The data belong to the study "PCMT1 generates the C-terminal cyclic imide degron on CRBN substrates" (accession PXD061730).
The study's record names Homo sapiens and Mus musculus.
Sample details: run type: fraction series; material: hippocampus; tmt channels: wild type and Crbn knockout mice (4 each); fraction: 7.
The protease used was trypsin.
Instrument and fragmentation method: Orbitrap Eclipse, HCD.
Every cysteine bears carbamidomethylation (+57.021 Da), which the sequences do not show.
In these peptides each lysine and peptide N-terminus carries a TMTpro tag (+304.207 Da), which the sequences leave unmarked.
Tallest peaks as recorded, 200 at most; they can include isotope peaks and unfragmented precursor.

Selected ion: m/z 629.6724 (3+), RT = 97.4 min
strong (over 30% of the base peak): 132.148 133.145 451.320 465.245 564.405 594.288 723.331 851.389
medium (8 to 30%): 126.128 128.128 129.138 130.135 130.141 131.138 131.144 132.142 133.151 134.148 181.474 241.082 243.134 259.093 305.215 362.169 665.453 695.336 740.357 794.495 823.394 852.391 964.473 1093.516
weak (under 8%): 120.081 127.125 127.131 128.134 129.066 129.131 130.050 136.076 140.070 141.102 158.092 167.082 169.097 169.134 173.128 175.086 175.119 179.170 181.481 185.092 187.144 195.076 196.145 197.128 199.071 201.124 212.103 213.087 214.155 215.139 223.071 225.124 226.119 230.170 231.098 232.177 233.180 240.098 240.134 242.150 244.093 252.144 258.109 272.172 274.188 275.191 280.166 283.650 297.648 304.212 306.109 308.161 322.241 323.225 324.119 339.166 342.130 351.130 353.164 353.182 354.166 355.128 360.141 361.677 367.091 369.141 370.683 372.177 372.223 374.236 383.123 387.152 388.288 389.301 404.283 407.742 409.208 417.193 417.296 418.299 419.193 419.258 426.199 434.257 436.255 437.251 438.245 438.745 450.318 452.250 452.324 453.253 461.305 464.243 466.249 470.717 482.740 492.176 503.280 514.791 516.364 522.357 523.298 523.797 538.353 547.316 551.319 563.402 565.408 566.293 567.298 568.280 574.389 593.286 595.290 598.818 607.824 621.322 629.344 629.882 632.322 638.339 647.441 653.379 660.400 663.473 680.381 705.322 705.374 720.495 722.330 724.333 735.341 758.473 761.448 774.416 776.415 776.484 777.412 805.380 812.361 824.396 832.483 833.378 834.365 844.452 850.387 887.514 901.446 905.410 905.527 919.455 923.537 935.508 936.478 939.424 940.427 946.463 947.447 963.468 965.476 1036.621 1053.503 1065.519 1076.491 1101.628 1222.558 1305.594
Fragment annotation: 451.320 y1 +K, 564.405 y2 +I, 665.453 y3 +T, 794.495 y4 +E, 923.537 y5 +E, 1036.621 y6 +L, 465.245 b1 +C, 594.288 b2 +E, 723.331 b3 +E, 851.389 b4 +Q, 964.473 b5 +L, 1093.516 b6 +E, 1222.558 b7 +E, 647.441 y3-H2O, 776.484 y4-H2O, 905.527 y5-H2O, 705.322 b3-H2O, 833.378 b4-H2O, 834.365 b4-NH3, 946.463 b5-H2O, 947.447 b5-NH3, 1076.491 b6-NH3, 1305.594 b8-H2O, 437.251 a1, 566.293 a2, 695.336 a3, 823.394 a4, 936.478 a5, 1065.519 a6, 187.144 internal TI-CO, 197.128 internal TI-H2O, 213.087 internal ET-H2O, 214.155 internal QL-CO, 215.139 internal TI, 225.124 internal LE-H2O, 231.098 internal ET, 240.098 internal EQ-H2O, 241.082 internal EE-H2O, 242.150 internal QL, 243.134 internal LE, 258.109 internal EQ, 259.093 internal EE, 342.130 internal EET-H2O, 354.166 internal LEE-H2O, 360.141 internal EET, 369.141 internal EEQ-H2O, 372.177 internal LEE, 387.152 internal EEQ, 305.215 cleaved tag, 126.128 tag reporter, 127.125 tag reporter, 127.131 tag reporter, 128.128 tag reporter, 128.134 tag reporter, 129.131 tag reporter, 129.138 tag reporter, 130.135 tag reporter, 130.141 tag reporter, 131.138 tag reporter, 131.144 tag reporter, 132.142 tag reporter, 132.148 tag reporter, 133.145 tag reporter, 133.151 tag reporter, 134.148 tag reporter, 452.324 y1 13C, 466.249 b1 13C, 565.408 y2 13C, 567.298 a2 13C, 595.290 b2 13C, 724.333 b3 13C, 824.396 a4 13C, 852.391 b4 13C, 965.476 b5 13C
Interpretation: CEEQLEETIK
Estimated probability: 99%
Alternatives: none
Error: +0.1 ppm; Share of listed intensity explained: 75%; Backbone bonds with an ion: 9 of 9; Observed mass: 1885.995 Da; Residues the ladder does not order: none